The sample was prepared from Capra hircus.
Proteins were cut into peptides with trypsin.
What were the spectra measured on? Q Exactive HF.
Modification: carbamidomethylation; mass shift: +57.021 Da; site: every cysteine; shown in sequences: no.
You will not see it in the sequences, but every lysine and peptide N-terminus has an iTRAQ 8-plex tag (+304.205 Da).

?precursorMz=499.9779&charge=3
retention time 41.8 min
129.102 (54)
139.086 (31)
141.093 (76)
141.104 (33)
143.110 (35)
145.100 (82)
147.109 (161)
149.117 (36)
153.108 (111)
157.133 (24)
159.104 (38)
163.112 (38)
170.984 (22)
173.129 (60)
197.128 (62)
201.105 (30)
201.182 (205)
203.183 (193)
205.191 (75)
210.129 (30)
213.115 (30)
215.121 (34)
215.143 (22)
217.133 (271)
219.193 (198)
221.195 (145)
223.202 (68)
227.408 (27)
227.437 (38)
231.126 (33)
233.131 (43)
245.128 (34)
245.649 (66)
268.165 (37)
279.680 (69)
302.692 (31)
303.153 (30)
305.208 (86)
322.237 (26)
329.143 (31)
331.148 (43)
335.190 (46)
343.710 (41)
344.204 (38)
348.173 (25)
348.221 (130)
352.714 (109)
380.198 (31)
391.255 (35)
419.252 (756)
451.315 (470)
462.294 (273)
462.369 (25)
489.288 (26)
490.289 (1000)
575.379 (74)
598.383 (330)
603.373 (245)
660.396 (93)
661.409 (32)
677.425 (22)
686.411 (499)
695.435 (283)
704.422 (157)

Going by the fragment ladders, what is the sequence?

The precursor ion at m/z 499.9779 carries charge 3+, so its neutral mass is 1496.912 Da.

We read the y series from the C-terminus, starting from water plus a proton (19.018):
y1 451.315: +432.297 = K(+304.21)
y2 598.383: +147.068 = F
y3 695.435: +97.052 = P
Taking the last y ion from MH+ leaves 802.48 = a stretch of undetermined residues

b-ion series, N-terminus onward, starting at 1.007 (a proton):
b1 419.252: +418.245 = N with the terminal +304.21
b2 490.289: +71.037 = A
b3 603.373: +113.084 = L/I
b4 704.422: +101.049 = T

Joining the ladders at b 704.422 and y 695.435: 99.07 = V

The matching sequence is NAITVPFK, which has a calculated mass of 1496.918 Da. Note that the steps do not separate L from I.

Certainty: 99%
Ion assignments: b2 = 490.289, b1 = 419.252, b4-H2O = 686.411, y1 = 451.315, y2 = 598.383, y3 = 695.435, a2 = 462.294, int PF-CO = 217.133, b3 = 603.373, b4 = 704.422, y3²⁺ = 348.221, cleaved tag = 305.208, a3 = 575.379, int VP = 197.128, a1 = 391.255, int PF = 245.128, y3-H2O = 677.425